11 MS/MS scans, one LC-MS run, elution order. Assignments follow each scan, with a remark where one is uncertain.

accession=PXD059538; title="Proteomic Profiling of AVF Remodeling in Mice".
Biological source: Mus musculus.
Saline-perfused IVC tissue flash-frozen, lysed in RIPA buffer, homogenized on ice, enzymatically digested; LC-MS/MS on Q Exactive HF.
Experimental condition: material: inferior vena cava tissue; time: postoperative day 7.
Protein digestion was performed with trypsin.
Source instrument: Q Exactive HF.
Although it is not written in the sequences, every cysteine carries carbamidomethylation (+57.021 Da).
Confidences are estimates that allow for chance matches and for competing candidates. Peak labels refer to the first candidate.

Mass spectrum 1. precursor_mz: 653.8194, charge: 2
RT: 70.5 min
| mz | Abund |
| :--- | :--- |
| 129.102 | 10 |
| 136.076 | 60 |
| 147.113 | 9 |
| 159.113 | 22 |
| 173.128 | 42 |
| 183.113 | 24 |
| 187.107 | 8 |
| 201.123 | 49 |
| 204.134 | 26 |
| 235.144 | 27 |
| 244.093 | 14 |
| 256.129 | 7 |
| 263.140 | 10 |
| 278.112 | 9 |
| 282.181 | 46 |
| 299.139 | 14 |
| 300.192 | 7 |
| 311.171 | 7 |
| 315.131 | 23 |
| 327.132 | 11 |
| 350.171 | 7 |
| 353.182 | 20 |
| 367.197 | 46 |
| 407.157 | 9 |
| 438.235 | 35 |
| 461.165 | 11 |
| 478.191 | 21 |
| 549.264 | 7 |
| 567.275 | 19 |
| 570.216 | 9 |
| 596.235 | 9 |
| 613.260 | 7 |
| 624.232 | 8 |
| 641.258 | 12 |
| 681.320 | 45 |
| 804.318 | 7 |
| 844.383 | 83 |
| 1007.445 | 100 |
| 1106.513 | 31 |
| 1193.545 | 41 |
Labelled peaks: y1-H2O at 129.102, immonium Y at 136.076, y1 at 147.113, a2 at 173.128, b2-H2O at 183.113, y2-NH3 at 187.107, b2 at 201.123, y2 at 204.134, internal VY-CO at 235.144, internal NE at 244.093, internal VY at 263.140, internal YN at 278.112, b3-H2O at 282.181, internal YY-CO at 299.139, b3 at 300.192, internal NEA at 315.131, internal YY at 327.132, y3-NH3 at 350.171, y3 at 367.197, internal YNE at 407.157, y4 at 438.235, internal YNEA at 478.191, y5-H2O at 549.264, y5 at 567.275, internal YYNE at 570.216, y6 at 681.320, y7 at 844.383, y8 at 1007.445, y9 at 1106.513, y10 at 1193.545
Hits:
- ISVYYNEAYGK	very high, 99%
Modifications: none | Molecular formula: C61H87N13O19 | Bonds covered: 10 of 10 | From protein: Tubulin beta-1 chain (Tubb1, A2AQ07) | Protein's organism: Mus musculus | Neutral mass: 1305.624 Da | Order not fixed by the main ion series: none

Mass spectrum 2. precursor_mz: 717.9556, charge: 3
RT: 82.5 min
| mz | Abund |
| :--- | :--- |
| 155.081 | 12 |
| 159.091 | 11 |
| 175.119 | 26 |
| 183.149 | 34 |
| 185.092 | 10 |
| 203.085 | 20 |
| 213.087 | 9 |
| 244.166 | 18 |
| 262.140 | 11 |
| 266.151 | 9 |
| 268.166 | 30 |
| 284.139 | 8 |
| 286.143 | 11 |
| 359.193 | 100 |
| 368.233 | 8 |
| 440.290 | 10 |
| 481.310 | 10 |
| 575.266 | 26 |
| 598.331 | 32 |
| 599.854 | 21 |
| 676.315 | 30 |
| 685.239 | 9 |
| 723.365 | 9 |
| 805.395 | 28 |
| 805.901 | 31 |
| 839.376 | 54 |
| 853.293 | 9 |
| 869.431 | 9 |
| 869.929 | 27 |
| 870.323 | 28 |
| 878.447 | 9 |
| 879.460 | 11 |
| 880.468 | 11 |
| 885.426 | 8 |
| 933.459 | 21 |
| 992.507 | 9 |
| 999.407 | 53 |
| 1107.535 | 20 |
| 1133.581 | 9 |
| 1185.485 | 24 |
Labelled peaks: internal GP at 155.081, immonium W at 159.091, internal PD-CO at 185.092, internal PD at 213.087, y2 at 262.140, internal PW at 284.139, y3 at 359.193, y5 at 575.266, y6 at 676.315, b6 at 685.239, y7 at 839.376, b8-NH3 at 853.293, b8 at 870.323, y8 at 999.407, y9 at 1185.485
Hits:
- NPDNDEQGPWCYTTDPDK	very high, 99%
Modifications: only the fixed ones | Molecular formula: C90H126N24O36S | Bonds covered: 9 of 17 | From protein: Plasminogen (Plg, P20918) | Protein's organism: Mus musculus | Neutral mass: 2150.845 Da | Order not fixed by the main ion series: N1-E6, Q7-G8, T14-D15, D17-K18

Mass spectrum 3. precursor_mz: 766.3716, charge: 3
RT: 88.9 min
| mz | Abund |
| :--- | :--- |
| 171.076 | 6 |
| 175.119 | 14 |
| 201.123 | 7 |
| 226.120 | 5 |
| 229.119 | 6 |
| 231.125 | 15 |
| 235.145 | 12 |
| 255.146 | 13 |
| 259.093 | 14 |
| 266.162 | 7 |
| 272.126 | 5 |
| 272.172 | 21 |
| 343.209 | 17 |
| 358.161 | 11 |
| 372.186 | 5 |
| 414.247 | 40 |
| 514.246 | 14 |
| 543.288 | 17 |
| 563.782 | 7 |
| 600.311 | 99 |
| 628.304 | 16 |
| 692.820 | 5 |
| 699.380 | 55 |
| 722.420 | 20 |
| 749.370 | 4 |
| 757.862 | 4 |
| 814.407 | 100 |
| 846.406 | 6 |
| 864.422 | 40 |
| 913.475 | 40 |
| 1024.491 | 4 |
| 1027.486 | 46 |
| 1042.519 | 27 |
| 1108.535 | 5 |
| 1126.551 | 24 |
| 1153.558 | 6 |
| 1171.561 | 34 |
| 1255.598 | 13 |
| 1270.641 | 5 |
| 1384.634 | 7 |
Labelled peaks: y1 at 175.119, internal SL at 201.123, internal VE at 229.119, y2-NH3 at 255.146, internal EE at 259.093, b2 at 266.162, internal DVG at 272.126, y2 at 272.172, y3 at 343.209, internal VEE at 358.161, y4 at 414.247, b9 2+ at 514.246, y5 at 543.288, b10 2+ at 563.782, y6 at 600.311, b11 2+ at 628.304, b12 2+ at 692.820, y7 at 699.380, y8 at 814.407, b8-H2O at 846.406, b8 at 864.422, y9 at 913.475, b9 at 1027.486, y10 at 1042.519, b10-H2O at 1108.535, b10 at 1126.551, y11-H2O at 1153.558, y11 at 1171.561, b11 at 1255.598, y12 at 1270.641, b12 at 1384.634
Hits:
- KHPDADSLYVEEVDVGEAAPR	very high, 99%
Modifications: none | Molecular formula: C99H153N27O36 | Bonds covered: 14 of 20 | From protein: Aminoacyl tRNA synthase complex-interacting multifunctional protein 1 (Aimp1, P31230) | Protein's organism: Mus musculus | Neutral mass: 2296.093 Da | Order not fixed by the main ion series: K1-H2, P3-L8

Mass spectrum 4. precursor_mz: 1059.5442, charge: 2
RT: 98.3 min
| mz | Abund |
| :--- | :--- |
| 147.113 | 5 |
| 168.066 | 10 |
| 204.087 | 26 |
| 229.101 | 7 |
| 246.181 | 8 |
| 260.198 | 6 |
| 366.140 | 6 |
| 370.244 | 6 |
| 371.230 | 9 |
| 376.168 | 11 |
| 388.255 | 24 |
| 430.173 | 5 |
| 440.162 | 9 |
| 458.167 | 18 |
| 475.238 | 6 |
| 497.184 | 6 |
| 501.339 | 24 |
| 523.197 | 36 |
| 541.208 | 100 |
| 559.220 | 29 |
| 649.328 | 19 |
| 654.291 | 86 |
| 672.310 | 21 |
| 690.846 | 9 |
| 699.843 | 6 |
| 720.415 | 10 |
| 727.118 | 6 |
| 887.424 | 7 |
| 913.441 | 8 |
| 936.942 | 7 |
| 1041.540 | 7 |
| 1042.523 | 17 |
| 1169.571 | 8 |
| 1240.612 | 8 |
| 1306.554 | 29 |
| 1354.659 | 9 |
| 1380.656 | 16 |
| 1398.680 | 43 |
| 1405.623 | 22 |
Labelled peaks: y1 at 147.113, y2 at 246.181, internal PMF at 376.168, internal PMFV at 475.238, b13 2+ at 699.843, y6 at 720.415, b16 2+ at 887.424, b10 at 1169.571, b11 at 1240.612, b13-H2O at 1380.656, b13 at 1398.680
Hits:
- RGHVFEESQVAGTPMFVVK	high, 90%
Modifications: none | Molecular formula: C95H148N26O27S | Bonds covered: 6 of 18 | From protein: Elongation factor 2 (Eef2, P58252) | Protein's organism: Mus musculus | Neutral mass: 2117.074 Da | Order not fixed by the main ion series: R1-V10, G12-T13, P14-F16

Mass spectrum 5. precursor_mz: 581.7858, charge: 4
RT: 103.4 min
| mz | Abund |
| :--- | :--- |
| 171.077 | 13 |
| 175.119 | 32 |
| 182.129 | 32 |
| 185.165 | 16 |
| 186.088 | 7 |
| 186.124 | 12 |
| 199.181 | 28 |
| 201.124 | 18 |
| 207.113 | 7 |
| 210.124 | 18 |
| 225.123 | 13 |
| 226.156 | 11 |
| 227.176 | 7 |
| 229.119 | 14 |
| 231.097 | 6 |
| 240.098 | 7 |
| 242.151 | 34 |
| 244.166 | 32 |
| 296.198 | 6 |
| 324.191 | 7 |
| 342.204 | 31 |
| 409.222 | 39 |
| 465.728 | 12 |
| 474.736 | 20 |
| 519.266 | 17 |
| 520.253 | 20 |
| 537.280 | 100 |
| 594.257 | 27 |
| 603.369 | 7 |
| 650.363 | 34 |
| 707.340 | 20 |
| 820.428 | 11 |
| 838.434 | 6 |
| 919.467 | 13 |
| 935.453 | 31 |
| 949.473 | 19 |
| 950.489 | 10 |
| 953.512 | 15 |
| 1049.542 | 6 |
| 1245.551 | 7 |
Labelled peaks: y1 at 175.119, b2-NH3 at 225.123, b2 at 242.151, y3 at 409.222, y4-H2O at 519.266, y4-NH3 at 520.253, y4 at 537.280, y5 at 650.363, y7-H2O at 820.428, y8-H2O at 949.473
Hits:
- LQEEMLQREEAESTLQSFR	high, 90%
Modifications: none | Molecular formula: C97H158N28O36S | Bonds covered: 5 of 18 | From protein: Vimentin (Vim, P20152) | Protein's organism: Mus musculus | Neutral mass: 2323.114 Da | Order not fixed by the main ion series: L1-Q2, E3-T14, S17-F18

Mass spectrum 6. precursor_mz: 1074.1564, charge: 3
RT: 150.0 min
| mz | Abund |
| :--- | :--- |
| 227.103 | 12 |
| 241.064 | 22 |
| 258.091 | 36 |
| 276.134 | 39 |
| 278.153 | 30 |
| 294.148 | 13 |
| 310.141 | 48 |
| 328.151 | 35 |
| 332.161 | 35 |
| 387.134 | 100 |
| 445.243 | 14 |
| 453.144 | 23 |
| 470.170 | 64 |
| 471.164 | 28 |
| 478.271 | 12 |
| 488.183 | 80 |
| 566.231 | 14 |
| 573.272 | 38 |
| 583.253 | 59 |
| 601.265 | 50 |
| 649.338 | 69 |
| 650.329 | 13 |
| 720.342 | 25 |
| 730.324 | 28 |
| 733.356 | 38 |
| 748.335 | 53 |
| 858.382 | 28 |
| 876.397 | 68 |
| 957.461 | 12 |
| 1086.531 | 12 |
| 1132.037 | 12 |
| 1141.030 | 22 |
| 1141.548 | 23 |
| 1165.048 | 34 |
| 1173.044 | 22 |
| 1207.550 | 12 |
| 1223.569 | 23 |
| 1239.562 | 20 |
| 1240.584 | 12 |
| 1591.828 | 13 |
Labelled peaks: internal PE at 227.103, b2 at 258.091, internal FQ at 276.134, y2 at 294.148, internal PET-H2O at 310.141, internal PET at 328.151, internal PSF at 332.161, b3 at 387.134, internal PSFI at 445.243, b4-H2O at 470.170, b4 at 488.183, a5 at 573.272, b5-H2O at 583.253, b5 at 601.265, a6 at 720.342, b6-H2O at 730.324, b6 at 748.335, b7-H2O at 858.382, b7 at 876.397, y21 2+ at 1173.044, b10 at 1207.550, y10 at 1239.562
Hits:
- CPETLFQPSFIGM[Oxidation]ESAGIHETTYNSIM[Oxidation]K	low, 55%
- CPETLFQPSFIGM[Oxidation]ESAGIH[Oxidation]ETTYNSIMK	very low, 30%
These differ only in where the modification sits.
Neutral mass: 3219.447 Da

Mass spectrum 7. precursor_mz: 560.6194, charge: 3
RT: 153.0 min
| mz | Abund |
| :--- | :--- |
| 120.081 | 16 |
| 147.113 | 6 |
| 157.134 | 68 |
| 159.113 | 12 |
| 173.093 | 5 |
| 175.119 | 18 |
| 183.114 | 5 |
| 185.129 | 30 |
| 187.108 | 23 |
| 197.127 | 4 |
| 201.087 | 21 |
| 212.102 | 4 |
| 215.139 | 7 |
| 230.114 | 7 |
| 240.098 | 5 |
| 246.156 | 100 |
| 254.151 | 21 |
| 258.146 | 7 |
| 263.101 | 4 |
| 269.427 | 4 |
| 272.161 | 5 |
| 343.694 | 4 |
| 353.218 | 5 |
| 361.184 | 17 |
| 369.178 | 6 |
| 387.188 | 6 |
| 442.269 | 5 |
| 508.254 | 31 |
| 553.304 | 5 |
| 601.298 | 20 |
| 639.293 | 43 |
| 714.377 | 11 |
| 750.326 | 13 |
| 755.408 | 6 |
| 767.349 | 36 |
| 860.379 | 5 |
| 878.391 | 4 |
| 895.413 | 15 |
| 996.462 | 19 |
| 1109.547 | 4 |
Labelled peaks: immonium F at 120.081, a2 at 157.134, internal SV-CO at 159.113, internal AE-CO at 173.093, y1 at 175.119, b2 at 185.129, internal SV at 187.108, internal LT-H2O at 197.127, internal AE at 201.087, internal TQ-H2O at 212.102, internal LT at 215.139, internal TQ at 230.114, y2 at 246.156, b3-H2O at 254.151, internal SVA at 258.146, internal FD at 263.101, b3 at 272.161, b4-H2O at 353.218, y3 at 361.184, internal SVAE at 387.188, b5 at 442.269, y4 at 508.254, b6-H2O at 553.304, y5 at 639.293, y6-NH3 at 750.326, y6 at 767.349, y7-NH3 at 878.391, y7 at 895.413, y8 at 996.462, y9 at 1109.547
Hits:
- ALSVAELTQQMFDAR	very high, 99%
Modifications: none | Molecular formula: C72H118N20O24S | Bonds covered: 12 of 14 | From protein: Tubulin beta-1 chain (Tubb1, A2AQ07) | Protein's organism: Mus musculus | Neutral mass: 1678.836 Da | Order not fixed by the main ion series: A1-L2, V4-A5

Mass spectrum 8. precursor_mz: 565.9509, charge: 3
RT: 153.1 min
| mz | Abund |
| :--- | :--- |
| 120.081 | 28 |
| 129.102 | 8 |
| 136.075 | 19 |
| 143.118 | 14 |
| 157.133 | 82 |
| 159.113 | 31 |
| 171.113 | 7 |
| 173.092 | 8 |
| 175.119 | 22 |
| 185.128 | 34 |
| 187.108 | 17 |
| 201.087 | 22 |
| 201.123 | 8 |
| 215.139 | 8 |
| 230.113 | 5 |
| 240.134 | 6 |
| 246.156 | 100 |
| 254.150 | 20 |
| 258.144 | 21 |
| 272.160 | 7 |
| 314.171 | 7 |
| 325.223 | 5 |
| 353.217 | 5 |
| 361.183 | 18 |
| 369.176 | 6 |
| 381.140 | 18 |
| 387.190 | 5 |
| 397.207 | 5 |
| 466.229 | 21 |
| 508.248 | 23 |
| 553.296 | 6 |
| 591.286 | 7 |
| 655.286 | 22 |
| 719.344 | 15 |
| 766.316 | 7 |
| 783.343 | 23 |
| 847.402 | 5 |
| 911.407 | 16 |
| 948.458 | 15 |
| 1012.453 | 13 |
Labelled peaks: immonium F at 120.081, internal VA-CO at 143.118, a2 at 157.133, internal SV-CO at 159.113, internal VA at 171.113, internal AE-CO at 173.092, y1 at 175.119, b2 at 185.128, internal SV at 187.108, internal AE at 201.087, internal LS at 201.123, internal LT at 215.139, internal TQ at 230.113, internal SVA-H2O at 240.134, y2 at 246.156, b3-H2O at 254.150, internal SVA at 258.144, b3 at 272.160, internal AEL at 314.171, b4-H2O at 353.217, y3 at 361.183, internal SVAE at 387.190, y4 at 508.248, b6-H2O at 553.296, y5-CH4SO at 591.286, y5 at 655.286, y6-CH4SO at 719.344, y6-NH3 at 766.316, y6 at 783.343, y7-CH4SO at 847.402, y7 at 911.407, y8-CH4SO at 948.458, y8 at 1012.453
Hits:
- ALSVAELTQQM[Oxidation]FDAR	very high, 99%
Modifications: oxidation on M11 | Molecular formula: C72H118N20O25S | Bonds covered: 10 of 14 | From protein: Tubulin beta-1 chain (Tubb1, A2AQ07) | Protein's organism: Mus musculus | Neutral mass: 1694.831 Da | Order not fixed by the main ion series: A1-L2, V4-L7

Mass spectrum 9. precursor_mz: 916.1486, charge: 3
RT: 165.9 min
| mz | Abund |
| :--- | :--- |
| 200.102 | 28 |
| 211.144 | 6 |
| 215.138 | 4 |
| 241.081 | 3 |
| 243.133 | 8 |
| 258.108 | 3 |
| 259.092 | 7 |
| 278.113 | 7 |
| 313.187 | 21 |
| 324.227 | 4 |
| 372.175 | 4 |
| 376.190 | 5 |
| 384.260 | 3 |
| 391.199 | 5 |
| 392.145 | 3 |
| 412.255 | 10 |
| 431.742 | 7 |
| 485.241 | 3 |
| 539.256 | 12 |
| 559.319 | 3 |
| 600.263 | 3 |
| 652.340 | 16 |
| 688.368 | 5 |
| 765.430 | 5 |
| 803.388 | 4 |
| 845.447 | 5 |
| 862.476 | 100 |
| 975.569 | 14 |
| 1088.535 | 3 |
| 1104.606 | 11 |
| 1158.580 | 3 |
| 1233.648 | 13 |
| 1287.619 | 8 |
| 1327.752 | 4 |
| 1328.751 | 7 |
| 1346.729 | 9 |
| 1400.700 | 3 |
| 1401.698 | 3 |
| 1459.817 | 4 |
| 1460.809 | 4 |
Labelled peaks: b2 at 200.102, internal LP at 211.144, internal EL-CO at 215.138, internal EE-H2O at 241.081, internal EL at 243.133, internal QE at 258.108, internal EE at 259.092, internal YN at 278.113, b3 at 313.187, internal LPI at 324.227, internal LEE at 372.175, y3 at 376.190, a4 at 384.260, internal LYN at 391.199, internal FED at 392.145, b4 at 412.255, y7 2+ at 431.742, y4 at 539.256, b5 at 559.319, y5 at 652.340, b6 at 688.368, y6 at 765.430, b7 at 803.388, y7-NH3 at 845.447, y7 at 862.476, y8 at 975.569, y9 at 1104.606, b10 at 1158.580, y10 at 1233.648, b11 at 1287.619, y11 at 1346.729, b12 at 1400.700, b12 M+1 at 1401.698, y12 at 1459.817, y12 M+1 at 1460.809
Hits:
- AQIVFEDLNQELLEELPILYNSR	very high, 99%
Modifications: none | Molecular formula: C124H196N30O40 | Bonds covered: 17 of 22 | From protein: Bridging integrator 2 (Bin2, D3Z6Q9) | Protein's organism: Mus musculus | Neutral mass: 2745.424 Da | Order not fixed by the main ion series: A1-Q2, L8-Q10, N21-R23

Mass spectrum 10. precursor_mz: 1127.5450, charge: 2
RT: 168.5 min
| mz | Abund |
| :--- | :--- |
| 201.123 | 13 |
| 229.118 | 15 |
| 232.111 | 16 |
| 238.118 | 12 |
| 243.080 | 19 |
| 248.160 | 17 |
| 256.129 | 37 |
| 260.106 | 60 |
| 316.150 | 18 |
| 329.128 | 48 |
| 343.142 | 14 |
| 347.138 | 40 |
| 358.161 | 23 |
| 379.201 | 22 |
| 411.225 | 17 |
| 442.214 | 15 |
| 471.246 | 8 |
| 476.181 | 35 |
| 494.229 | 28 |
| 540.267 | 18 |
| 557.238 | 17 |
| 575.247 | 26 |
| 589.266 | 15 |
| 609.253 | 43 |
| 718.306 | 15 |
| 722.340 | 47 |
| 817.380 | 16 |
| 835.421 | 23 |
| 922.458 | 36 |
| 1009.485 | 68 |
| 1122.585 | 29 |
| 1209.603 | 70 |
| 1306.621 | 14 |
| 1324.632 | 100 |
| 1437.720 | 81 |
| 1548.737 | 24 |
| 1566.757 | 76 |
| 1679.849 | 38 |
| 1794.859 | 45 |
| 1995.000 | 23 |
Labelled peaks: internal SI at 201.123, internal ID at 229.118, a2 at 232.111, y2 at 248.160, b2 at 260.106, internal SID at 316.150, b3-H2O at 329.128, b3 at 347.138, internal DLE at 358.161, y3 at 379.201, b4-H2O at 442.214, internal IDLE at 471.246, internal CSID at 476.181, y4 at 494.229, b5-H2O at 557.238, b5 at 575.247, y5 at 609.253, y6 at 722.340, b7 at 817.380, y7 at 835.421, y8 at 922.458, y9 at 1009.485, y10 at 1122.585, y11 at 1209.603, y12-H2O at 1306.621, y12 at 1324.632, y13 at 1437.720, y14-H2O at 1548.737, y14 at 1566.757, y15 at 1679.849, y16 at 1794.859, y18 at 1995.000
Hits:
- VCSIDLEIDSLSSLLDDMTK	very high, 99%
Modifications: only the fixed ones | Molecular formula: C94H160N22O37S2 | Bonds covered: 17 of 19 | From protein: Zyxin (Zyx, Q62523) | Protein's organism: Mus musculus | Neutral mass: 2253.075 Da | Order not fixed by the main ion series: V1-C2, T19-K20

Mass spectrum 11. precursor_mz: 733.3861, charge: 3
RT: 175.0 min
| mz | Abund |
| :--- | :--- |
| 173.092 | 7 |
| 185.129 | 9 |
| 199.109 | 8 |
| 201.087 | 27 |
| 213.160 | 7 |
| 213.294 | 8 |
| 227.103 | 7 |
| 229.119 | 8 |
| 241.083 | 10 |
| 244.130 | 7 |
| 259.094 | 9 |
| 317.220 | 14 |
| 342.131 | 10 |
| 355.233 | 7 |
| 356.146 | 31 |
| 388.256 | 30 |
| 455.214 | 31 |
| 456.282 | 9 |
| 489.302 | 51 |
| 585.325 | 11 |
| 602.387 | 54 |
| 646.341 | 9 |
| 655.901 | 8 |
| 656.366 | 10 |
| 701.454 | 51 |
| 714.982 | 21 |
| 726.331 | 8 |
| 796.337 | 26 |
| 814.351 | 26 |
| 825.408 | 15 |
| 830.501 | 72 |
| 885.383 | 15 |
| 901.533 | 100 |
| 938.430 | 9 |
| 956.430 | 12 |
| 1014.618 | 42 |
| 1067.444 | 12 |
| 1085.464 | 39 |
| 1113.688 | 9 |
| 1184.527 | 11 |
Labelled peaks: internal TA at 173.092, internal LA at 185.129, internal TP at 199.109, internal AE at 201.087, internal VL at 213.160, internal PE at 227.103, internal EV at 229.119, b2-H2O at 241.083, internal TAA at 244.130, b2 at 259.094, y3 at 317.220, b3-H2O at 342.131, internal PEE at 356.146, y4 at 388.256, internal PEEV at 455.214, y5 at 489.302, y6 at 602.387, y7 at 701.454, b7-H2O at 796.337, b7 at 814.351, y8 at 830.501, b8 at 885.383, y9 at 901.533, b9 at 956.430, y10 at 1014.618, b10-H2O at 1067.444, b10 at 1085.464, y11 at 1113.688, b11 at 1184.527
Hits:
- EETPEEVAAEVLAEVITAAVK	very high, 99%
Modifications: none | Molecular formula: C96H160N22O36 | Bonds covered: 13 of 20 | From protein: A-kinase anchor protein 8 (Akap8, Q9DBR0) | Protein's organism: Mus musculus | Neutral mass: 2197.136 Da | Order not fixed by the main ion series: T3-V7, A19-K21